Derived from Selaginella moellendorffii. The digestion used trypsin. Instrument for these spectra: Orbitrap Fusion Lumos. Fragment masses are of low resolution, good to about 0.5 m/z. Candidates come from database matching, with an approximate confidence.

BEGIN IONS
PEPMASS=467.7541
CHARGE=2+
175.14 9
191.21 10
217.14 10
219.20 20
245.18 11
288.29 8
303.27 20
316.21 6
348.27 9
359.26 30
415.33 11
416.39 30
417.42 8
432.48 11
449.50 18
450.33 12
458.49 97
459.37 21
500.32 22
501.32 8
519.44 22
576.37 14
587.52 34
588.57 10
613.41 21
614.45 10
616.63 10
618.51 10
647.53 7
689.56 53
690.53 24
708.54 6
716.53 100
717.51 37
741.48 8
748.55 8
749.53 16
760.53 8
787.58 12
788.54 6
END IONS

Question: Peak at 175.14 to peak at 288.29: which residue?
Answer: For a gap of 113.15, the match is leucine or isoleucine (L/I), with residue mass 113.08.

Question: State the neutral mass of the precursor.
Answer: 933.494 Da, obtained as 2 × (m/z − 1.00728).

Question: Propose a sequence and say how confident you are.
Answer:
#1 FAEEVAIR | confident

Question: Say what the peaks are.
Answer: 175.14 = y1, 191.21 = a2, 219.20 = b2, 288.29 = y2, 348.27 = b3, 458.49 = y4, 459.37 = y4 13C, 576.37 = b5, 587.52 = y5, 588.57 = y5 13C, 647.53 = b6, 716.53 = y6, 717.51 = y6 13C, 760.53 = b7, 787.58 = y7, 788.54 = y7 13C

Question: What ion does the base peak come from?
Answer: It is y6 at m/z 716.53: the last 6 residues (EEVAIR), charge 1+.

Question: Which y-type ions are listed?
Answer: y1, y2, y4, y5, y6 and y7.